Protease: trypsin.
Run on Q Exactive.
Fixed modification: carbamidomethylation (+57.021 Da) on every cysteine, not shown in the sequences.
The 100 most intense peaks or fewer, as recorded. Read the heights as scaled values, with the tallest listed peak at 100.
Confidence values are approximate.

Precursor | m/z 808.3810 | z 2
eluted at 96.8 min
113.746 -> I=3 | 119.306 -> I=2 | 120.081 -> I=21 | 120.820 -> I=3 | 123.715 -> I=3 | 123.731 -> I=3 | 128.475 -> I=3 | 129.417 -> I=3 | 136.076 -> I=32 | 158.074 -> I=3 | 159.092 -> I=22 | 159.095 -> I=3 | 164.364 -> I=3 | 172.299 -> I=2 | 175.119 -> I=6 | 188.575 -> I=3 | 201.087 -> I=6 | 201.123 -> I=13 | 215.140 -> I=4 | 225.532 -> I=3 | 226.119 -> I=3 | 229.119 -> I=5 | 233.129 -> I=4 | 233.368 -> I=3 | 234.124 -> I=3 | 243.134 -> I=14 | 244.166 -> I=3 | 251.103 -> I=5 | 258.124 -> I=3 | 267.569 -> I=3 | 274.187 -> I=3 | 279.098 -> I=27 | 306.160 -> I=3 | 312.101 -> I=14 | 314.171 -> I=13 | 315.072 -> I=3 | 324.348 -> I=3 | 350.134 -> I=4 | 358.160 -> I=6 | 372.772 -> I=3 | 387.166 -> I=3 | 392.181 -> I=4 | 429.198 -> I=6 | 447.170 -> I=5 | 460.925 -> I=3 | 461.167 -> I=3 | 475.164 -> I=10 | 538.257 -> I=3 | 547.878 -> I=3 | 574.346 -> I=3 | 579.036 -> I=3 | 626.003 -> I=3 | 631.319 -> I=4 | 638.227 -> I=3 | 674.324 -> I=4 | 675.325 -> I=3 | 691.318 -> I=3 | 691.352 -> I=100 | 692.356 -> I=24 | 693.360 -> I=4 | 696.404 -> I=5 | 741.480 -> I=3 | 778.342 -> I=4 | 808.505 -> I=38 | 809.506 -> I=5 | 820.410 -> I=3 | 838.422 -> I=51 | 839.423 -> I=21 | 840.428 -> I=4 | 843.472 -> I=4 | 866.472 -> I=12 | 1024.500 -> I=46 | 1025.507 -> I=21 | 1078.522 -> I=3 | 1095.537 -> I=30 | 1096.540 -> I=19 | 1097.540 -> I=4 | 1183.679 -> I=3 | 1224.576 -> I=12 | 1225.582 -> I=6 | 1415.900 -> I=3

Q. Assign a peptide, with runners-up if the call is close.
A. YDLEAWFPGSGAFR
Conf.: secure
Runners-up: none close

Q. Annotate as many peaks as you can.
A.
120.081  immonium F
136.076  immonium Y
159.092  immonium W
175.119  y1
201.087  int. EA
201.123  int. DL-CO
215.140  int. LE-CO
229.119  int. DL
243.134  int. LE
251.103  a2
258.124  int. AW
279.098  b2
314.171  int. LEA
358.160  int. DLE
387.166  int. EAW
392.181  b3
429.198  int. DLEA
674.324  y7-NH3
675.325  y7-NH3 isotope
691.352  y7
692.356  y7 isotope
693.360  y7 2nd isotope
778.342  b6
820.410  y8-H2O
838.422  y8
839.423  y8 isotope
840.428  y8 2nd isotope
1024.500  y9
1025.507  y9 isotope
1095.537  y10
1096.540  y10 isotope
1097.540  y10 2nd isotope
1224.576  y11
1225.582  y11 isotope

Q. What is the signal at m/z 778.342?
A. That peak, m/z 778.342, is b6: the first 6 residues (YDLEAW), charge 1+.

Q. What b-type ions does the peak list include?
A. b2, b3 and b6.

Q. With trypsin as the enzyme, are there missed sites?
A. The peptide contains none.